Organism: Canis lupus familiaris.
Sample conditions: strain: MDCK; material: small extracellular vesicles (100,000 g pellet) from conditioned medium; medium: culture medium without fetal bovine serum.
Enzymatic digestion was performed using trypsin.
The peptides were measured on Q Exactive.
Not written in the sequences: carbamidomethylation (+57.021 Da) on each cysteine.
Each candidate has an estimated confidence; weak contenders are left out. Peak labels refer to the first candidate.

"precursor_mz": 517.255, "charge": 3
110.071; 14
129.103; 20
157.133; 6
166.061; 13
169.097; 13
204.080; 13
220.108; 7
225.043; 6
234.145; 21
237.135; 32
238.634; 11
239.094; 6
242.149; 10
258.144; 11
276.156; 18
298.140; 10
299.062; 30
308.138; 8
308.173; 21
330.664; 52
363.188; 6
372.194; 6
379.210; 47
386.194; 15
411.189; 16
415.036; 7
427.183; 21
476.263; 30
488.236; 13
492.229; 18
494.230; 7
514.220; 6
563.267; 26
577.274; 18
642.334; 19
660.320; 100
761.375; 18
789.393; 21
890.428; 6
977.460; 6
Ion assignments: 660.320 (y6) | 330.664 (y6 2+) | 379.210 (b4) | 237.135 (b2) | 476.263 (b5) | 563.267 (y5) | 308.173 (b3) | 427.183 (PAEE internal) | 234.145 (y2) | 789.393 (b8) | 129.103 (y1-H2O) | 642.334 (b7-H2O) | 761.375 (y7) | 492.229 (y4) | 577.274 (y11-H2O 2+) | 411.189 (PPSE internal) | 386.194 (b8-H2O 2+) | 110.071 (immonium H) | 169.097 (AP internal) | 238.634 (b5 2+) | 298.140 (PAE internal) | 363.188 (y3) | 890.428 (b9)
Top candidate: VHAAPPSETPAEESK 0.99
PTMs: none; Explained intensity: 76%; Source protein: 14 kDa phosphohistidine phosphatase (PHPT1, A0A8C0SLX4); Location: 27-41; Taxon: Canis lupus; Measured neutral mass: 1548.743 Da; Order not shown by the fragments: V1-H2, P6-E8, S14-K15